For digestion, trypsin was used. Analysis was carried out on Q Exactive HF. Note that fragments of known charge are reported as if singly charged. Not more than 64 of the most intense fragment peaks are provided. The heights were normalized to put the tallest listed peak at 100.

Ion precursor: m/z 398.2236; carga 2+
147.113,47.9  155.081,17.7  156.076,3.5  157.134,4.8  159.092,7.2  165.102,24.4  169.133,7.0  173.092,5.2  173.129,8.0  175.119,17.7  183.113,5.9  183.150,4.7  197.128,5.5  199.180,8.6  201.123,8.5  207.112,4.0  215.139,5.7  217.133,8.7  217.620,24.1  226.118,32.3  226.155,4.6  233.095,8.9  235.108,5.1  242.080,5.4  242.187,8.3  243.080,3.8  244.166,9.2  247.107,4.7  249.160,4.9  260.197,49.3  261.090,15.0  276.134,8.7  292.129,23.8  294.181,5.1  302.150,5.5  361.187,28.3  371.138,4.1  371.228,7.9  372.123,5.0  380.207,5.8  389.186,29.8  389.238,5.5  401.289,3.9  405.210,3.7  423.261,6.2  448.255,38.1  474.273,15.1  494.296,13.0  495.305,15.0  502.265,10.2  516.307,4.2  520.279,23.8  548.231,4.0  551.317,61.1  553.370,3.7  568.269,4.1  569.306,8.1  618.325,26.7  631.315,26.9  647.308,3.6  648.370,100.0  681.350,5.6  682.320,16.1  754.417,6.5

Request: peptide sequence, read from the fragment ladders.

At charge 2+, a precursor m/z of 398.2236 gives a neutral mass of 794.433 Da.

y ladder as read from the C-terminus, with water plus a proton (19.018) as the base:
y1 147.113: +128.095 = K
y2 260.197: +113.084 = L/I
y3 423.261: +163.064 = Y
y4 494.296: +71.035 = A
y5 551.317: +57.021 = G
y6 648.370: +97.053 = P
Subtracting the last y ion from MH+: 147.07 = F

FPGAYLK, calculated mass 794.433 Da, is the peptide that was matched. Note that the steps do not separate L from I.

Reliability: 99%
Marked peaks:
  648.37 y6
  551.32 y5
  260.20 y2
  147.11 y1
  226.12 int PGA
  292.13 int GAY
  494.30 y4
  502.27 int PGAYL
  217.13 a2
  242.19 y2-H2O
  423.26 y3
  302.15 b3
  405.21 int GAYL